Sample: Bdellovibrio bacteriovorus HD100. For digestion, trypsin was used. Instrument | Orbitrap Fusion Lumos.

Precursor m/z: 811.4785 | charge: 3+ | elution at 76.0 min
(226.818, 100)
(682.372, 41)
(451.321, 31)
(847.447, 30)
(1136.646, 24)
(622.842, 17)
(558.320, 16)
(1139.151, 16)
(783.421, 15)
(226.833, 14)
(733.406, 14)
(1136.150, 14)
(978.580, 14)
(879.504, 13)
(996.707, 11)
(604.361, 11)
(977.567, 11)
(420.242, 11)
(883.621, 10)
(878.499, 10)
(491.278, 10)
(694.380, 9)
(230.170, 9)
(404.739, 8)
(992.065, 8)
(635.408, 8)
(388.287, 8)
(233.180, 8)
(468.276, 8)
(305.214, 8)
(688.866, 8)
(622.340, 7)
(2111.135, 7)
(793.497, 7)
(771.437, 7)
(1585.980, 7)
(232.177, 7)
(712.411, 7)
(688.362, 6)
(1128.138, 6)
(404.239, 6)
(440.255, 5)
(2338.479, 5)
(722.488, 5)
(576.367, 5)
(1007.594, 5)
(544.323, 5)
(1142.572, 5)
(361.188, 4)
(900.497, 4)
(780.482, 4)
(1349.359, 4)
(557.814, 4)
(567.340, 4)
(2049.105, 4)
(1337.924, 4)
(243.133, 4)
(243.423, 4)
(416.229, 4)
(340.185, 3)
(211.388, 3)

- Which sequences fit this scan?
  {"[TMTpro]-DALENPESYILK[TMTpro]K[TMTpro]": "secure"}

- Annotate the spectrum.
  451.321 is y1; 883.621 is y2; 996.707 is y3; 1585.980 is y8; 793.497 is y8²⁺; 420.242 is b1; 491.278 is b2; 604.361 is b3; 733.406 is b4; 847.447 is b5; 1142.572 is b8-H2O; 576.367 is a3; 305.214 is whole tag